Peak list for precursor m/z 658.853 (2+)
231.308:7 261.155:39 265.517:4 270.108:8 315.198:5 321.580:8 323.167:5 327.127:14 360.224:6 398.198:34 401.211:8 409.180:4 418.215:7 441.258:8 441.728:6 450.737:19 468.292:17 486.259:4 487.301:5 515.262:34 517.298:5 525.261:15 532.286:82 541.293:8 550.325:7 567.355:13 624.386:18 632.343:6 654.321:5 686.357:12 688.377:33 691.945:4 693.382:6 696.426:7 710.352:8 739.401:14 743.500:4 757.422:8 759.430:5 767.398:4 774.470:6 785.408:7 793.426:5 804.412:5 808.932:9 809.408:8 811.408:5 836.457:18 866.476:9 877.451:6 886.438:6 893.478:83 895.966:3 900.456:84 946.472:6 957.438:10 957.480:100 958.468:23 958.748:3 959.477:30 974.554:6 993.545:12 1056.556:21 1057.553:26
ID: FLVGPDGVPIM[+15.9949]R
Confidence: 0.99
Not ruled out: none
PTMs: oxidation on M11
Elemental formula: C60H97N15O16S
Bonds covered: 6 of 11
Neutral mass: 1315.691 Da
Order not shown by the fragments: F1-L2, P5-D6, P9-R12
Peak identities: 261.155 is b2, 270.108 is int(GPD), 327.127 is int(GPDG), 360.224 is b3, 418.215 is y3-NH3, 441.728 is y8-H2O++, 450.737 is y8++, 468.292 is y4-CH4SO, 515.262 is y4-NH3, 532.286 is y4, 567.355 is y5-CH4SO, 686.357 is b7, 688.377 is y6, 739.401 is y7-CH4SO, 757.422 is a8, 767.398 is b8-H2O, 785.408 is b8, 836.457 is y8-CH4SO, 893.478 is y9-CH4SO, 900.456 is y8, 957.480 is y9, 1056.556 is y10, 1057.553 is y10 isotope

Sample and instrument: Protease used: trypsin.